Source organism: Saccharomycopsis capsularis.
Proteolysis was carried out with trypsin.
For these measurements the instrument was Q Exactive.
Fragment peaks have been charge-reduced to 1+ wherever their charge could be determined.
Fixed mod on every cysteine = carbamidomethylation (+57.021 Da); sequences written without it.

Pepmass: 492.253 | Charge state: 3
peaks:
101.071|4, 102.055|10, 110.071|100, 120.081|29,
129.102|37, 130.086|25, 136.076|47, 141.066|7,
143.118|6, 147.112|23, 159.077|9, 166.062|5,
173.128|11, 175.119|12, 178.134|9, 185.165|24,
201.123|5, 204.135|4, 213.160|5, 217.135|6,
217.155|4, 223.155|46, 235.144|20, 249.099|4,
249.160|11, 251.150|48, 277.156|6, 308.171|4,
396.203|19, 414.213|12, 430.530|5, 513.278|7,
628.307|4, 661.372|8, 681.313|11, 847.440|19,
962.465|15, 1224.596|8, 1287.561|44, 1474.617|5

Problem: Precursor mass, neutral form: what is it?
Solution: It is 1473.737 Da, since (m/z − 1.00728) × 3 gives that value.

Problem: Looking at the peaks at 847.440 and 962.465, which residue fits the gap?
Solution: Subtraction gives 115.025, which matches the residue mass of aspartate (D) (115.027).

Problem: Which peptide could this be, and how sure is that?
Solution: HLYVDGENRPFK 0.99

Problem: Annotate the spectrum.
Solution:
- imm(E), 102.055
- imm(H), 110.071
- imm(F), 120.081
- y1-18, 129.102
- y1-17, 130.086
- imm(Y), 136.076
- y1, 147.112
- a2, 223.155
- b2, 251.150
- y2-17, 277.156
- b3-18, 396.203
- b3, 414.213
- b4, 513.278
- b5, 628.307
- y5, 661.372
- y7, 847.440
- y8, 962.465
- y10, 1224.596

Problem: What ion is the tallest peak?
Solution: Identity of m/z 110.071: imm(H) - the immonium ion of histidine.

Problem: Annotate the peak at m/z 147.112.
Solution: The signal at m/z 147.112 is annotated y1: the last residue (K), charge 1+.

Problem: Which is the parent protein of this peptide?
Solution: Zinc-coordinating transcription factor (DASC09_061180, A0AAV5QVD7, Saccharomycopsis crataegensis), residues 449 to 460.